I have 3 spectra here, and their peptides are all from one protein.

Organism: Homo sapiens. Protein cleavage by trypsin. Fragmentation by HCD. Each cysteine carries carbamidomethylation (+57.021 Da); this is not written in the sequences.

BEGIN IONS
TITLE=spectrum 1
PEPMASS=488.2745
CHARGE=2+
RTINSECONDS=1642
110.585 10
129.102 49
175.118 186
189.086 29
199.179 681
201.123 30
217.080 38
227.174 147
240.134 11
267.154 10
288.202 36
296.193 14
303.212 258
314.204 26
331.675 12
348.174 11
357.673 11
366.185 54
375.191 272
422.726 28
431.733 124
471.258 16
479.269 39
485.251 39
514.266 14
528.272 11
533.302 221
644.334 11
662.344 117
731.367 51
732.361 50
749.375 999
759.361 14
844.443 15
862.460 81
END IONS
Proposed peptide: LLSETEKR
How sure: 0.99
Runners-up: none close
Peak annotations:
175.118	y1
303.212	y2
533.302	y4
267.154	y4^2
662.344	y5
331.675	y5^2
749.375	y6
375.191	y6^2
862.460	y7
431.733	y7^2
227.174	b2
314.204	b3
644.334	y5-H2O
731.367	y6-H2O
366.185	y6-H2O^2
844.443	y7-H2O
422.726	y7-H2O^2
296.193	b3-H2O
199.179	a2
479.269	parent-H2O^2
189.086	internal-SE-CO
201.123	internal-LS
217.080	internal-SE

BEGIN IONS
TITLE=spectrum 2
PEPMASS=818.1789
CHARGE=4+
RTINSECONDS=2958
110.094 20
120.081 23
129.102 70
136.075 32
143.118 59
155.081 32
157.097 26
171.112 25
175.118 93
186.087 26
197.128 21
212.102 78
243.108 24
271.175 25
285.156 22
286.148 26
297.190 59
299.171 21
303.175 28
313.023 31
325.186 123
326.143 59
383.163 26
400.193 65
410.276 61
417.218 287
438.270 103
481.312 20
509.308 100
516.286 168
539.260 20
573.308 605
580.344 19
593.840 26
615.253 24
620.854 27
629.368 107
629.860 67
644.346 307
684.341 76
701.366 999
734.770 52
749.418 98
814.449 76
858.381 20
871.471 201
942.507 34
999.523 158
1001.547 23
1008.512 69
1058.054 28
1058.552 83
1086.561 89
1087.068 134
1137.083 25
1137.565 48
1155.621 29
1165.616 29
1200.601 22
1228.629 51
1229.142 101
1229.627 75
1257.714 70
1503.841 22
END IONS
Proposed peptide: KDKYTLPGGLLAPGGNSMASGVGVGAGLGAGVNQR
How sure: 0.99
Runners-up: none close
Peak annotations:
175.118	y1
303.175	y2
417.218	y3
516.286	y4
573.308	y5
644.346	y6
701.366	y7
814.449	y8
871.471	y9
942.507	y10
999.523	y11
1155.621	y13
749.418	b6
593.840	b11^2
1257.714	b12
629.368	b12^2
1008.512	b21^2
1058.054	b22^2
1086.561	b23^2
1228.629	b27^2
286.148	y2-NH3
400.193	y3-NH3
684.341	y7-NH3
129.102	internal-GV-CO
143.118	internal-GL-CO
155.081	internal-PG
157.097	internal-GV
171.112	internal-GL
186.087	internal-GAG
212.102	internal-PGG
243.108	internal-NQ
285.156	internal-GVGA
299.171	internal-GAGL
325.186	internal-LPGG
326.143	internal-PGGN
438.270	internal-PGGLL
509.308	internal-PGGLLA
136.075	immonium Y
1087.068	b23^2 13C

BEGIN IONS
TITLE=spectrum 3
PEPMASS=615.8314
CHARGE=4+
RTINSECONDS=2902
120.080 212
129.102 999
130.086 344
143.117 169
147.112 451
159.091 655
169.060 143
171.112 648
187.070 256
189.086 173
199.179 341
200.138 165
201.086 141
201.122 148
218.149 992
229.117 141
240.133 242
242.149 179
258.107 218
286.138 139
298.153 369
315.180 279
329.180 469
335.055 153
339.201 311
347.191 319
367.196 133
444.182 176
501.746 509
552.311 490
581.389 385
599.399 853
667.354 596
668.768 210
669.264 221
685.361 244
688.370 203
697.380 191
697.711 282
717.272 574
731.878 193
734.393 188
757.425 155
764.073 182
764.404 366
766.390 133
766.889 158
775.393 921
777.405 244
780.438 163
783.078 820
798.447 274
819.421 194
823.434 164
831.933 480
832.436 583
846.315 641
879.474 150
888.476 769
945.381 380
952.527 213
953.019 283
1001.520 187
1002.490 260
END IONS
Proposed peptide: LGAEWKLLSETEKRPFIDEAK
How sure: 0.99
Runners-up: none close
Peak annotations:
147.112	y1
218.149	y2
347.191	y3
819.421	y7
552.311	y9^2
667.354	y11^2
731.878	y12^2
775.393	y13^2
831.933	y14^2
888.476	y15^2
952.527	y16^2
697.380	y17^3
764.073	y19^3
783.078	y20^3
171.112	b2
242.149	b3
685.361	b6
798.447	b7
129.102	y1-H2O
130.086	y1-NH3
200.138	y2-H2O
201.122	y2-NH3
329.180	y3-H2O
766.390	y13-H2O^2
879.474	y15-H2O^2
780.438	b7-H2O
734.393	b13-H2O^2
143.117	a2
201.086	internal-AE
229.117	internal-ID
258.107	internal-GAE
315.180	internal-WK
444.182	internal-GAEW
120.080	immonium F
159.091	immonium W
697.711	y17^3 13C
764.404	y19^3 13C
766.889	y13-H2O^2 13C
832.436	y14^2 13C

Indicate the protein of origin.
Transcription factor SOX-2 (SOX2, P48431).

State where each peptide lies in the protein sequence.
LGAEWKLLSETEKRPFIDEAK (75-95), LLSETEKR (81-88), KDKYTLPGGLLAPGGNSMASGVGVGAGLGAGVNQR (122-156).

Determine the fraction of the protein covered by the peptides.
They account for 56 of the protein's 317 residues (18%).